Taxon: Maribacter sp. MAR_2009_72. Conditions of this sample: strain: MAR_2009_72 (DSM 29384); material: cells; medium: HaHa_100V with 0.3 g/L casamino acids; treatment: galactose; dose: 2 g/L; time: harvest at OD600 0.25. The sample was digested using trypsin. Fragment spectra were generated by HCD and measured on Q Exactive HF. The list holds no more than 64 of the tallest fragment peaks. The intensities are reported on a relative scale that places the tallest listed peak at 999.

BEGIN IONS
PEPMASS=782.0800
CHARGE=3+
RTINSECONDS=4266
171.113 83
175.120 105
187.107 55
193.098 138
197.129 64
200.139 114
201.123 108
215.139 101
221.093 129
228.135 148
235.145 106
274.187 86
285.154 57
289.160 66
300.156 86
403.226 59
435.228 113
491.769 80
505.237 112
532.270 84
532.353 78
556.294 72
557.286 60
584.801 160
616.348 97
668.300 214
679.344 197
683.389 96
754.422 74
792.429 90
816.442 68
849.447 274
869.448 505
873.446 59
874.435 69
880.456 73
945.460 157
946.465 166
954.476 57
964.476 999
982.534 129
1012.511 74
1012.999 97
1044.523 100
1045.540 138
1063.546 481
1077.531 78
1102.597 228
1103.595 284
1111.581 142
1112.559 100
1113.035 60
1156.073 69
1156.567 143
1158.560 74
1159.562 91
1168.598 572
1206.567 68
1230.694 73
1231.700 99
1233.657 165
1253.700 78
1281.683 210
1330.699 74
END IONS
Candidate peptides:
  RPTQTVADIEGLVN[Deamidated]GIFEDIR [almost certain]
Chemical formula: C102H166N28O35; Calculated mass: 2343.2070 Da; Explained intensity: 57%; Bonds covered: 14 of 20; Source protein: Histidinol dehydrogenase (hisD, A0ABY0UEL8); Residues: 18-38
Fragment annotation: VA internal = 171.113, y1 = 175.120, TV internal = 201.123, ADI internal = 300.156, y3 = 403.226, b8^2 = 435.228, b9^2 = 491.769, y4 = 532.270, b10^2 = 556.294, b11^2 = 584.801, y5 = 679.344, b6 = 683.389, b7 = 754.422, y6 = 792.429, y7 = 849.447, b8 = 869.448, y8-18 = 946.465, y8 = 964.476, b9 = 982.534, y9-18 = 1045.540, y9 = 1063.546, b10 = 1111.581, b11 = 1168.598, y11 = 1233.657, b12 = 1281.683